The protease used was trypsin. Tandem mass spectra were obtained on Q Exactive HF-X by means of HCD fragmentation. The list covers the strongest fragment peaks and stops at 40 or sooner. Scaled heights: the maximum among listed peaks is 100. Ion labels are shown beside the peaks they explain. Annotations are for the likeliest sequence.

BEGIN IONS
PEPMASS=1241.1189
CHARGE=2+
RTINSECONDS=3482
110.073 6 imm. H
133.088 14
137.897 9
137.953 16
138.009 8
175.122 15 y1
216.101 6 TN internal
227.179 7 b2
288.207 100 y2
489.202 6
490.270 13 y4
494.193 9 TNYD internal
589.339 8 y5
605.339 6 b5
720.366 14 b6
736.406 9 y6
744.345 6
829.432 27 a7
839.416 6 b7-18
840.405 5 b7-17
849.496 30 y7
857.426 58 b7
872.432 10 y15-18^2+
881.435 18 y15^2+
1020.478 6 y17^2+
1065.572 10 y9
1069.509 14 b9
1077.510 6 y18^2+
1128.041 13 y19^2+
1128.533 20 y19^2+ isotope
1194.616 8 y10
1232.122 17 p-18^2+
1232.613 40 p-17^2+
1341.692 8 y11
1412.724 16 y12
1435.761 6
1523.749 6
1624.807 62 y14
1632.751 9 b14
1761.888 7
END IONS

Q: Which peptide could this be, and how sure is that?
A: ILTNYDHPDAFETDLFVSDLR
Est. probability: 0.99

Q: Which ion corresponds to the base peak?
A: That peak, m/z 288.207, is y2: the last 2 residues (LR), charge 1+.

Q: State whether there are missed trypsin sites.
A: There are none.

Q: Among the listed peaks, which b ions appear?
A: b2, b5, b6, b7, b9 and b14.